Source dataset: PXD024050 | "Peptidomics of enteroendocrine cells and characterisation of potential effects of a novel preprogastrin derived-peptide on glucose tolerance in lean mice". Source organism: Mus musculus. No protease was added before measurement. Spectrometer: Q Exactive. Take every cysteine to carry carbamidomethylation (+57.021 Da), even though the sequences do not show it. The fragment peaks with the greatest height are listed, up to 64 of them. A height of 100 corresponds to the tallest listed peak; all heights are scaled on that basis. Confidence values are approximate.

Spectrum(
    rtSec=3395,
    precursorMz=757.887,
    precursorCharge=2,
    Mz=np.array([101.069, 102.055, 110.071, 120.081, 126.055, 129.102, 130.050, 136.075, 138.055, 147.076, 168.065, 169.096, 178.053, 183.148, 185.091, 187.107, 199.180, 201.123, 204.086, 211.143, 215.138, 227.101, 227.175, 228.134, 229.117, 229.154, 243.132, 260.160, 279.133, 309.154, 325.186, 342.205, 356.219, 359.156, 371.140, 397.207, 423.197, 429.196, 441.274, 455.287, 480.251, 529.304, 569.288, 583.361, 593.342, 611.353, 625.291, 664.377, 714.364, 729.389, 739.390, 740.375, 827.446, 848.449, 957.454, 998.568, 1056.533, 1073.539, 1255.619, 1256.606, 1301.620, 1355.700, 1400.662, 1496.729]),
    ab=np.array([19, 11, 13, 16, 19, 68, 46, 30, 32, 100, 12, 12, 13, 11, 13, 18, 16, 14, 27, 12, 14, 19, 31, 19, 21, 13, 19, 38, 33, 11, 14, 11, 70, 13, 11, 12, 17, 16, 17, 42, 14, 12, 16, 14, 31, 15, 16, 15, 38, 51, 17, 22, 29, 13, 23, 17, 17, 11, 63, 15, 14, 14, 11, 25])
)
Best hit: KVEEEVINDQALQ
How sure: 90%
Other possibilities: none close
Intensity explained: 27%
Backbone bonds with an ion: 5 of 12
Fragment matches: imm Q (101.07), imm E (102.06), y1-NH3 (130.05), y1 (147.08), b2-NH3 (211.14), y2-NH3 (243.13), y2 (260.16), b6 (714.36), b7 (827.45), b9 (1056.53), b11 (1255.62)